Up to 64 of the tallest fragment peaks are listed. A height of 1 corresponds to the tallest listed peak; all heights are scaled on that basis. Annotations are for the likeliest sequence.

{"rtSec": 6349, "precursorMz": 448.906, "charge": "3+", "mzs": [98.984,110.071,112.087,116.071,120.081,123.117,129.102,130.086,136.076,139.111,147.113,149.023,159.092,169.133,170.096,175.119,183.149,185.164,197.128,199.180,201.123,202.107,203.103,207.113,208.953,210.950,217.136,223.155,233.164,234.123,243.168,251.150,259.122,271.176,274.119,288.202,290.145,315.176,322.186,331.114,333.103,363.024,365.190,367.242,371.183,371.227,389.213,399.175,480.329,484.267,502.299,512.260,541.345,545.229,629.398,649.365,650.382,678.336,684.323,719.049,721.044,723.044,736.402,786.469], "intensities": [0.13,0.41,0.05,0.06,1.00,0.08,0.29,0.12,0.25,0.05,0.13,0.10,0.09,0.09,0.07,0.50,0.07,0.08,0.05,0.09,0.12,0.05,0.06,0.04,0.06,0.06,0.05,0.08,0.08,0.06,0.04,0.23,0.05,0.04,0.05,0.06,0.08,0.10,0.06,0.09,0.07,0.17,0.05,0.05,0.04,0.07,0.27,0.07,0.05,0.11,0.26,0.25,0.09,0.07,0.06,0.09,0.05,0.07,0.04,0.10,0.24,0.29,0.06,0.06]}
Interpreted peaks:
y1	175.119
y2	290.145
y3	389.213
y4	502.299
y5	649.365
y6	736.402
b2	251.150
b4	365.190
b5	512.260
b7-H2O	678.336
a2	223.155
a5	484.267
internal HGGF	399.175
immonium H	110.071
immonium R-NH3	112.087
immonium F	120.081
Potential peptides:
- IHGGFPSFLVDR [very strong, 99%]
Modified residues: none; Intensity explained: 45%; From protein: long-chain-fatty-acid--CoA ligase (A0A3Q0KJU6); Residues: 443-454

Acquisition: The biological material was derived from Schistosoma mansoni. Sample details: material: male posterior third (back end); time: adult, 45 days after mouse infection; sex: male. Proteins were digested with trypsin.